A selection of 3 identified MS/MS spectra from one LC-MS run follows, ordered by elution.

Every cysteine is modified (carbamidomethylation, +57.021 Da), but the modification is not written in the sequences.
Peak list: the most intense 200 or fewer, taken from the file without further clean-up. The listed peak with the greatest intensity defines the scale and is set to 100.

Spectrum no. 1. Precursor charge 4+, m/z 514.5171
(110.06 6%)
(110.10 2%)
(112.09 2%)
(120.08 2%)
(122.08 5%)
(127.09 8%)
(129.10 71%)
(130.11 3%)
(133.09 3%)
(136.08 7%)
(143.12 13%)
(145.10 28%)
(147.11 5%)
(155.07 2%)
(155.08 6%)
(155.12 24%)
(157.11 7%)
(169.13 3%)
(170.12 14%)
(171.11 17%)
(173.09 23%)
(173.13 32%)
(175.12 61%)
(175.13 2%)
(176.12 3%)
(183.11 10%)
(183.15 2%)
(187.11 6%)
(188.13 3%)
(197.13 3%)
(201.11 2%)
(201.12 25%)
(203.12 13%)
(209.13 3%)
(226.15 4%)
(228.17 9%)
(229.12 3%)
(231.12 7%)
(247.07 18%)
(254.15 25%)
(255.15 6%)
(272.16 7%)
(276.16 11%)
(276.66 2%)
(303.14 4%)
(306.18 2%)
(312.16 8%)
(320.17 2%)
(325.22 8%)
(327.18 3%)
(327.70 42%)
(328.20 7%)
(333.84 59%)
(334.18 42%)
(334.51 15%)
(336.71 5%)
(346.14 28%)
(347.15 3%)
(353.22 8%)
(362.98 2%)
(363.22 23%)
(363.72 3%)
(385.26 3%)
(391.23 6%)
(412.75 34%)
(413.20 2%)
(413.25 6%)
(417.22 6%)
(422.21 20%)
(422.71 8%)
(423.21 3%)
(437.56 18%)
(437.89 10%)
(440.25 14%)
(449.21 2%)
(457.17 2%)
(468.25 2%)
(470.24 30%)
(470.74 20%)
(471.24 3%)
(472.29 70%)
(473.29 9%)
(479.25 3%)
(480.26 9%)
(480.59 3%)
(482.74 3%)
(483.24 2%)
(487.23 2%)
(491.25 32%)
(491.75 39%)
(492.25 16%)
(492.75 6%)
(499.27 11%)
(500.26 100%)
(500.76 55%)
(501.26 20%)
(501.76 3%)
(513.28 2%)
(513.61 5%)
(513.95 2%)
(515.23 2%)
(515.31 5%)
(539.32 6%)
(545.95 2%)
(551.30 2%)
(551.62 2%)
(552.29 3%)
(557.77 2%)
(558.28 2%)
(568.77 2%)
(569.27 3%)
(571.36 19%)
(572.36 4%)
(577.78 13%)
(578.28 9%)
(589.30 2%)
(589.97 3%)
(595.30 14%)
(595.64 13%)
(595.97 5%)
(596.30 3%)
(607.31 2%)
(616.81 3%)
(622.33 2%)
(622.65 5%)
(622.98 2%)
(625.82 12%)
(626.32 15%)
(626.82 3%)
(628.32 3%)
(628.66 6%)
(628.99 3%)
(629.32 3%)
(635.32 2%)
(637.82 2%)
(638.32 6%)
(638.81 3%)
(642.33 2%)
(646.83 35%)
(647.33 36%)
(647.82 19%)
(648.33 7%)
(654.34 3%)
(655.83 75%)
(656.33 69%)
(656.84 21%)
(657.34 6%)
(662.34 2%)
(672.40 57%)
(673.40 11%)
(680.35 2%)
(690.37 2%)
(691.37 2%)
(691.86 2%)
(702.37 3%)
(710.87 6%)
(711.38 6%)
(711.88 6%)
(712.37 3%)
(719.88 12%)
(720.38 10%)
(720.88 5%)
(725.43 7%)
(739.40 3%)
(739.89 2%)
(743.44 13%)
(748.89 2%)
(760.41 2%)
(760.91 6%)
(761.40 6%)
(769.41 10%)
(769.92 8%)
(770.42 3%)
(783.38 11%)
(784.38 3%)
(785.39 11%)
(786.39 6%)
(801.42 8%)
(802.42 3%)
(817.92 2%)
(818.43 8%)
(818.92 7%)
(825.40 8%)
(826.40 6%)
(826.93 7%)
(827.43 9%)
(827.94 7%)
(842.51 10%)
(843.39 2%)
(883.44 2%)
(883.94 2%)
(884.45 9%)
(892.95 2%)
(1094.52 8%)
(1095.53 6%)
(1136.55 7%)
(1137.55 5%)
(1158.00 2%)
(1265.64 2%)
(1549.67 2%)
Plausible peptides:
* ATVMDVKPVDYREYGRR (98%)
Monoisotopic mass: 2054.0367 Da
Bond coverage: 12 of 16
Order taken from the database: A1-T2, Y11-R12, Y14-R16
Peak identities: [(500.26, "y7++"), (655.83, "y10++"), (656.33, "y10++ isotope"), (175.12, "y1"), (333.84, "y7+++"), (500.76, "y7++ isotope"), (334.18, "y7+++ isotope"), (491.75, "y7-NH3++"), (647.33, "y10-H2O++ isotope"), (646.83, "y10-H2O++"), (491.25, "y7-H2O++"), (173.13, "internal-TV-CO"), (145.10, "a2"), (346.14, "internal-VMD"), (254.15, "b3-H2O"), (201.12, "internal-TV"), (173.09, "b2"), (656.84, "y10++ 2nd isotope"), (501.26, "y7++ 2nd isotope"), (647.82, "y10-H2O++ 2nd isotope"), (437.56, "y10+++"), (247.07, "internal-MD"), (492.25, "y7-NH3++ isotope"), (334.51, "y7+++ 2nd isotope"), (595.30, "y14+++"), (440.25, "internal-DVKP"), (203.12, "internal-VM-CO"), (595.64, "y14+++ isotope"), (719.88, "y11++"), (276.16, "y4++"), (769.41, "y12++"), (183.11, "internal-TV-H2O"), (720.38, "y11++ isotope"), (437.89, "y10+++ isotope"), (827.43, "y13++ isotope"), (228.17, "internal-VK"), (480.26, "y11+++"), (312.16, "internal-PVD"), (325.22, "internal-VKP"), (769.92, "y12++ isotope"), (157.11, "y1-H2O"), (648.33, "y10-H2O++ 3rd isotope"), (231.12, "internal-VM"), (826.93, "y13++"), (136.08, "Y immonium"), (827.94, "y13++ 2nd isotope"), (155.08, "b2-H2O"), (492.75, "y7-NH3++ 2nd isotope"), (255.15, "b3-H2O isotope"), (657.34, "y10++ 3rd isotope"), (710.87, "y11-H2O++"), (711.38, "y11-H2O++ isotope"), (760.91, "y12-NH3++"), (628.66, "y15+++ isotope"), (711.88, "y11-H2O++ 2nd isotope"), (595.97, "y14+++ 2nd isotope"), (720.88, "y11++ 2nd isotope"), (226.15, "internal-KP"), (501.76, "y7++ 3rd isotope"), (169.13, "internal-PV-CO"), (629.32, "y15+++ 3rd isotope"), (347.15, "internal-VMD isotope"), (480.59, "y11+++ isotope"), (770.42, "y12++ 2nd isotope"), (628.99, "y15+++ 2nd isotope"), (176.12, "y1 isotope"), (596.30, "y14+++ 3rd isotope"), (197.13, "internal-PV"), (628.32, "y15+++"), (551.30, "y4"), (276.66, "y4++ isotope"), (607.31, "y9++"), (817.92, "y13-H2O++"), (760.41, "y12-H2O++"), (883.44, "y14-H2O++"), (883.94, "y14-H2O++ isotope"), (112.09, "R-NH3 immonium"), (551.62, "y13+++"), (320.17, "internal-YR"), (662.34, "y5-H2O"), (680.35, "y5"), (558.28, "y8++ isotope"), (557.77, "y8++"), (449.21, "internal-YRE")]

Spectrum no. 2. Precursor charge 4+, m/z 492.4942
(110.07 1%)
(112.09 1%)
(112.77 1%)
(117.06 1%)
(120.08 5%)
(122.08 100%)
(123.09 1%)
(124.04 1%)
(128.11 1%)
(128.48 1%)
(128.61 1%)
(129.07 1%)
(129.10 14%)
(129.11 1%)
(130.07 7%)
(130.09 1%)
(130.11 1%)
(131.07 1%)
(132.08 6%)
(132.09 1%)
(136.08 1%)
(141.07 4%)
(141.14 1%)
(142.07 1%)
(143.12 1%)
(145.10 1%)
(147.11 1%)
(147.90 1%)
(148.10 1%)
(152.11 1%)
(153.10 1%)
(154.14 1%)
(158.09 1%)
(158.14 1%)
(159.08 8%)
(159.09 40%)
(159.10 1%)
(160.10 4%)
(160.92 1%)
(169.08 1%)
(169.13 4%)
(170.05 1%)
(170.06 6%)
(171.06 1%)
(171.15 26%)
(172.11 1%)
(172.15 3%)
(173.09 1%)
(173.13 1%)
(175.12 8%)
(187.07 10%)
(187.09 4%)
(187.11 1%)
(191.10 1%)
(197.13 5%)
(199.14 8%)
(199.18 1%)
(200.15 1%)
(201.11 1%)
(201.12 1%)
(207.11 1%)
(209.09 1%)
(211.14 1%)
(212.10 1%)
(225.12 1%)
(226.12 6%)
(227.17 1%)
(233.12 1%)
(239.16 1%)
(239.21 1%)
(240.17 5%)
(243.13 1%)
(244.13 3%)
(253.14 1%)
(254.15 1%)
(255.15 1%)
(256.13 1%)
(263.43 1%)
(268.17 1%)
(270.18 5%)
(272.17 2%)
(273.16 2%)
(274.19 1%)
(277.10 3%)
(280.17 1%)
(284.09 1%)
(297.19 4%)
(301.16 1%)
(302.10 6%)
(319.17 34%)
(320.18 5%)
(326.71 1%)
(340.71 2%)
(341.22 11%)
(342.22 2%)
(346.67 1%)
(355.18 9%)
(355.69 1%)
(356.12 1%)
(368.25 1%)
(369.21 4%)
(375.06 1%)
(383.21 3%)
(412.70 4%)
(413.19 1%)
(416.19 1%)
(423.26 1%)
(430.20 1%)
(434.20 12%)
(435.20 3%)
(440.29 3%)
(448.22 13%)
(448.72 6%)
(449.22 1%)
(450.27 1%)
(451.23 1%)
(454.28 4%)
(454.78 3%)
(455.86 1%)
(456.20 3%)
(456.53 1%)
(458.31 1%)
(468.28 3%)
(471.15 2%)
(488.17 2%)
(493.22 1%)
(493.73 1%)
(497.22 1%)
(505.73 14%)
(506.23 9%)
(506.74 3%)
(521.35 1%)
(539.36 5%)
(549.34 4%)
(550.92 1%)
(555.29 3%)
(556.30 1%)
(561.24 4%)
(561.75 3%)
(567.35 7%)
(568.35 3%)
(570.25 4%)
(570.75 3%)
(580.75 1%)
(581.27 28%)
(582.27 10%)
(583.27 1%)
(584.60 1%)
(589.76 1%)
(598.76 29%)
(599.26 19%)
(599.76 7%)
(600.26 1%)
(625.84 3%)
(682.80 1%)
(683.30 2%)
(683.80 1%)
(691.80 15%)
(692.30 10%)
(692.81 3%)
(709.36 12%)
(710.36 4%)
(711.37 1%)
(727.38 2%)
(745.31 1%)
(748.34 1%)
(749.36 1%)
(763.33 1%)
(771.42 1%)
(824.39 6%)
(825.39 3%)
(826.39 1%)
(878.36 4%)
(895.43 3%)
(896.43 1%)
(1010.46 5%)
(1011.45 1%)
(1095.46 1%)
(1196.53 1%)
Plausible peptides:
* VVTATLWGEDADKFDGSR (99%)
Monoisotopic mass: 1965.9432 Da
Bond coverage: 13 of 17
Order taken from the database: T3-T5, G16-S17
Peak identities: [(159.09, "W immonium"), (319.17, "y3"), (598.76, "y11++"), (581.27, "y5"), (171.15, "a2"), (599.26, "y11++ isotope"), (691.80, "y12++"), (505.73, "y9++"), (448.22, "y8++"), (709.36, "y6"), (434.20, "y4"), (187.07, "internal-GE"), (582.27, "y5 isotope"), (692.30, "y12++ isotope"), (506.23, "y9++ isotope"), (355.18, "y6++"), (199.14, "b2"), (175.12, "y1"), (159.08, "internal-GE-CO"), (599.76, "y11++ 2nd isotope"), (567.35, "b6-H2O"), (824.39, "y7"), (302.10, "internal-GED"), (448.72, "y8++ isotope"), (120.08, "F immonium"), (320.18, "y3 isotope"), (1010.46, "y9"), (561.24, "y10-H2O++"), (710.36, "y6 isotope"), (412.70, "y7++"), (160.10, "W immonium isotope"), (570.25, "y10++"), (825.39, "y7 isotope"), (172.15, "a2 isotope"), (692.81, "y12++ 2nd isotope"), (435.20, "y4 isotope"), (570.75, "y10++ isotope"), (506.74, "y9++ 2nd isotope"), (561.75, "y10-H2O++ isotope"), (568.35, "b6-H2O isotope"), (895.43, "y8"), (244.13, "internal-DK"), (683.30, "y12-NH3++"), (201.12, "internal-VT"), (1011.45, "y9 isotope"), (748.34, "y13++"), (589.76, "y11-H2O++"), (682.80, "y12-H2O++"), (355.69, "y6++ isotope"), (711.37, "y6 2nd isotope"), (346.67, "y6-NH3++"), (600.26, "y11++ 3rd isotope"), (826.39, "y7 2nd isotope"), (173.09, "internal-TA"), (497.22, "y9-NH3++"), (683.80, "y12-NH3++ isotope"), (209.09, "y4-NH3++"), (583.27, "y5 2nd isotope"), (173.13, "internal-VT-CO"), (449.22, "y8++ 2nd isotope"), (416.19, "y4-H2O"), (158.09, "y1-NH3"), (301.16, "y3-H2O"), (200.15, "b2 isotope"), (284.09, "internal-GED-H2O"), (145.10, "internal-TA-CO"), (112.09, "R-NH3 immonium")]

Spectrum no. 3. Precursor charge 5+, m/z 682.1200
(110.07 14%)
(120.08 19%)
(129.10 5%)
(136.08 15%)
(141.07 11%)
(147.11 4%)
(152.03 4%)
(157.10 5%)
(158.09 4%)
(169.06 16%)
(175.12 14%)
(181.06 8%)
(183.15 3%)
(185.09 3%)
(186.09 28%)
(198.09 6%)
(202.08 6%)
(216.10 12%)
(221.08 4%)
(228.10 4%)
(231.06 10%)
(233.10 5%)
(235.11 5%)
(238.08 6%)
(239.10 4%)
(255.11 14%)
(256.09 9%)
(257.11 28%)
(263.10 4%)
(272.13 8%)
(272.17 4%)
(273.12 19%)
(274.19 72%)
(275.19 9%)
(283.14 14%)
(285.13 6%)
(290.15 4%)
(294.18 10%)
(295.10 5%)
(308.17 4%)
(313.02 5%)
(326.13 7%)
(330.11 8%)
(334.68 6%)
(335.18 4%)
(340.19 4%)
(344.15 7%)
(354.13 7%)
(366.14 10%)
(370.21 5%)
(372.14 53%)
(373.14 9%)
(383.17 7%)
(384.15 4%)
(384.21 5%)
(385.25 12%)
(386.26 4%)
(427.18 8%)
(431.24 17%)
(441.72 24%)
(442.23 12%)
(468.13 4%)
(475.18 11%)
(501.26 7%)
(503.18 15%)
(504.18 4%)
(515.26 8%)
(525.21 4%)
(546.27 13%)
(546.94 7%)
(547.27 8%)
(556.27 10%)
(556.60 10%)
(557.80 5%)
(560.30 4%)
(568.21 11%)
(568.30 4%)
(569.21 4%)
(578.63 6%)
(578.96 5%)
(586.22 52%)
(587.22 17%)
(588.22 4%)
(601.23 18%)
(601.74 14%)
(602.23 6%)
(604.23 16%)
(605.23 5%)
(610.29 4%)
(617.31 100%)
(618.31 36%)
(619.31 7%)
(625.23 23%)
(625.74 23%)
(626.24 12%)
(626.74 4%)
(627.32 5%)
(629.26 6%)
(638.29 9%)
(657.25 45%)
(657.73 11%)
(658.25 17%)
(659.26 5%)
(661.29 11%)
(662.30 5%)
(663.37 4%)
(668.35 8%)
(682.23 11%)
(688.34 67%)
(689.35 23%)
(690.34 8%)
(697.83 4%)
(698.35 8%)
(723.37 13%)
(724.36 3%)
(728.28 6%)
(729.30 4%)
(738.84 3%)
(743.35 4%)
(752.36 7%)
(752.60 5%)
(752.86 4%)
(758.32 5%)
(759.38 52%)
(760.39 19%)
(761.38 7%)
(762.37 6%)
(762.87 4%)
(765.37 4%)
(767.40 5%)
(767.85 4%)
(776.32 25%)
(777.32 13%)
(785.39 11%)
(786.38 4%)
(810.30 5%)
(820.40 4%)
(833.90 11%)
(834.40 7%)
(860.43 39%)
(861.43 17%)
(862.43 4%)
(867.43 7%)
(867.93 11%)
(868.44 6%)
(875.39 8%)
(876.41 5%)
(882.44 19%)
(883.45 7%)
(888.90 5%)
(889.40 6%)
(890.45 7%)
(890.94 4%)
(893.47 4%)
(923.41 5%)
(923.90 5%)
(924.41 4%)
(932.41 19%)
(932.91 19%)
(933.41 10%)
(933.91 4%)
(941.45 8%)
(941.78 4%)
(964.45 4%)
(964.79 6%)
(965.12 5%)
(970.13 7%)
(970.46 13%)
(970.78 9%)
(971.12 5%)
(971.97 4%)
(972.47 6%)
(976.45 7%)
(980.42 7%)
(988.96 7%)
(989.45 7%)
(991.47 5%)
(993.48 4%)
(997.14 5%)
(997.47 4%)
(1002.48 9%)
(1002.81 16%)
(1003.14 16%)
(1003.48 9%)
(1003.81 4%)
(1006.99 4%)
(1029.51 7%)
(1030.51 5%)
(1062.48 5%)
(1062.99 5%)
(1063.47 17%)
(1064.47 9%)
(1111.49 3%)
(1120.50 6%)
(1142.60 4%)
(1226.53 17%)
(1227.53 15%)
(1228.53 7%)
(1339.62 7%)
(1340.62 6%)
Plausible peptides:
* HMSVSSIKQAVDFLSNEGHIYSTVDDDHFK (90%)
Monoisotopic mass: 3405.5936 Da
Bond coverage: 16 of 29
Order taken from the database: H1-D12, N16-G18
Peak identities: [(776.32, "y6"), (932.41, "y16++"), (120.08, "F immonium"), (932.91, "y16++ isotope"), (1226.53, "y10"), (1063.47, "y9"), (431.24, "y3"), (1227.53, "y10 isotope"), (136.08, "Y immonium"), (110.07, "H immonium"), (546.27, "y4"), (777.32, "y6 isotope"), (661.29, "y5"), (294.18, "y2"), (933.41, "y16++ 2nd isotope"), (1064.47, "y9 isotope"), (547.27, "y4 isotope"), (875.39, "y7"), (1339.62, "y11"), (988.96, "y17++"), (976.45, "y8"), (1228.53, "y10 2nd isotope"), (1340.62, "y11 isotope"), (889.40, "y15++ isotope"), (129.10, "y1-H2O"), (888.90, "y15++"), (1062.99, "y18++ isotope"), (923.90, "y16-NH3++"), (923.41, "y16-H2O++"), (1062.48, "y18++"), (758.32, "y6-H2O"), (147.11, "y1"), (933.91, "y16++ 3rd isotope"), (924.41, "y16-NH3++ isotope"), (738.84, "y12++"), (1111.49, "y19-NH3++")]

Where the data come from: The sample analysed here came from Homo sapiens. Protease for the digest: trypsin. Fragmented using HCD.